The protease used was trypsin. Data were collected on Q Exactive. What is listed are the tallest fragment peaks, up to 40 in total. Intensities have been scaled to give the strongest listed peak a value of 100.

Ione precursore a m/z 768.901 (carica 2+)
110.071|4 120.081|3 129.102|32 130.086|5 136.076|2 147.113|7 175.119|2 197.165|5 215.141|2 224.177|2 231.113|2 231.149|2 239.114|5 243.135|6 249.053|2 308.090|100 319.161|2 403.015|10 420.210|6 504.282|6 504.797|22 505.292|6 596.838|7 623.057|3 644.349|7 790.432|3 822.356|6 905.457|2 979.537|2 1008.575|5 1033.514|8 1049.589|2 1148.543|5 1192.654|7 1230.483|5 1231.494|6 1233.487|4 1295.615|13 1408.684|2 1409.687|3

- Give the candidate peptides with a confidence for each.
  KIFDGADLSGITGDK, near certain

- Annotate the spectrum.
  120.081 immonium F | 129.102 y1-H2O | 130.086 y1-NH3 | 147.113 y1 | 224.177 b2-H2O | 319.161 y3 | 420.210 y4 | 504.282 b4 | 790.432 y8 | 905.457 y9 | 1033.514 y11 | 1148.543 y12 | 1295.615 y13 | 1408.684 y14 | 1409.687 y14 isotope

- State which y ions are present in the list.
  y1, y3, y4, y8, y9, y11, y12, y13 and y14.

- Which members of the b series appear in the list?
  b4.